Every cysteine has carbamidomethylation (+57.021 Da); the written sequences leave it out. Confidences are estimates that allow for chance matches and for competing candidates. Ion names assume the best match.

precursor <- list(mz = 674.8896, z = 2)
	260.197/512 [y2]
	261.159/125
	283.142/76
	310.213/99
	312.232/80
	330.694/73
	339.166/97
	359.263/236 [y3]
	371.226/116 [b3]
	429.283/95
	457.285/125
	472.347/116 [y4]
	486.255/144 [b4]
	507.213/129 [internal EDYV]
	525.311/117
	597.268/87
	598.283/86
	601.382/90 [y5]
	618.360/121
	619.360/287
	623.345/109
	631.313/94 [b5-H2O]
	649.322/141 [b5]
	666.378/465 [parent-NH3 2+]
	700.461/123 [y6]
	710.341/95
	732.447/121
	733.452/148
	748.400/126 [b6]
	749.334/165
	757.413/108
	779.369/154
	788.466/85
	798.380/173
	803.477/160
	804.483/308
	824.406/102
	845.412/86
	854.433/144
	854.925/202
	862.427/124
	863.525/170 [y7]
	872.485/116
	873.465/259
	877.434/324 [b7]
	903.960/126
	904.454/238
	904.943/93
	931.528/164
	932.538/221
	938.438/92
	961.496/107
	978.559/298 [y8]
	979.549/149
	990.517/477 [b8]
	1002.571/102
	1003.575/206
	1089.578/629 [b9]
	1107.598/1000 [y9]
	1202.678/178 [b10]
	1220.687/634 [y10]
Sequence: KLEDYVELVLK
ID confidence: confident
Molecular formula: C63H105N13O19 | Calculated mass: 1347.7650 Da | Mass error: -0.2 ppm | Matched intensity: 52% | Bond coverage: 10 of 10 | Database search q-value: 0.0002 | Protein: Uncharacterized protein (MXAN_7390, Q1CVS6) | Neutral mass: 1347.765 Da | Order taken from the database: none

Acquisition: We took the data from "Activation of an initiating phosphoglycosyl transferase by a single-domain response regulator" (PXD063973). Sample organism: Myxococcus xanthus DK 1622. Protease used: trypsin. Instrument: Orbitrap Exploris 480; fragmentation: HCD.